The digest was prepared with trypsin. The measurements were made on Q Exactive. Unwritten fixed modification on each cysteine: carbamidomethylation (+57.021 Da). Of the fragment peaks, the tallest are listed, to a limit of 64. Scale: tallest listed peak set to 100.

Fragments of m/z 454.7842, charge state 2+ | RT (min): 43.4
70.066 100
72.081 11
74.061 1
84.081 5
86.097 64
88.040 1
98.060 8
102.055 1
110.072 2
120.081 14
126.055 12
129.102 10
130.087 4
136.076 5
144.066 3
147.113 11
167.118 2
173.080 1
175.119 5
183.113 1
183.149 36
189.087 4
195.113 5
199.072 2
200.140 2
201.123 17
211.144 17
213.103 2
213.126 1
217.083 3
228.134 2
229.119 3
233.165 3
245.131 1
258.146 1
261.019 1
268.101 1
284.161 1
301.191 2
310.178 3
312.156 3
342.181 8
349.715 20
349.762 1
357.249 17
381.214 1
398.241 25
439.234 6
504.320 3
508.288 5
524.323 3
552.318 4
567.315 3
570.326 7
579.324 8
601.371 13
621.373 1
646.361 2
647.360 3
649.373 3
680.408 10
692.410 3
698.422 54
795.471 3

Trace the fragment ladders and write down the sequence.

The precursor, m/z 454.7842 with charge state 2+, has neutral mass 907.554 Da.

y series, C-terminal end first, starting from the mass of water plus a proton (19.018):
y1 147.113: +128.095 = K
y3 357.249: +210.136 = a gap that may be L/I + P (this step gives no order)
y4 504.320: +147.071 = F
y5 601.371: +97.051 = P
y6 698.422: +97.051 = P
y7 795.471: +97.049 = P
Last y ion to whole peptide (MH+): 113.09 = L/I

b ions read from the N-terminal end; the starting point is a proton (1.007):
b2 211.144: +210.137 = a gap that may be L/I + P (this step gives no order)
b 552.318: +341.174 = a gap of unknown composition
b 649.373: +97.055 = P
From the final b ion to the whole peptide (MH+ minus water): 241.18 = a gap that may be K + L/I (this step gives no order)

Given the precursor mass, the b ion at 649.373 and the y ion at 147.113 break bonds that are 113.08 apart: L/I

The matched peptide reads LPPPFPLK and has a calculated mass of 907.553 Da. Note that the steps do not separate L from I.

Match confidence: 99%
Annotation:
- 147.113: y1
- 357.249: y3
- 504.320: y4
- 601.371: y5
- 301.191: y5++
- 698.422: y6
- 349.715: y6++
- 795.471: y7
- 398.241: y7++
- 211.144: b2
- 552.318: b5
- 649.373: b6
- 129.102: y1-H2O
- 130.087: y1-NH3
- 183.149: a2
- 524.323: a5
- 621.373: a6
- 167.118: int PP-CO
- 195.113: int PP
- 245.131: int PF
- 342.181: int PPF
- 439.234: int PPPF
- 70.066: Imm-P
- 84.081: Imm-K-NH3
- 86.097: Imm-L/I
- 120.081: Imm-F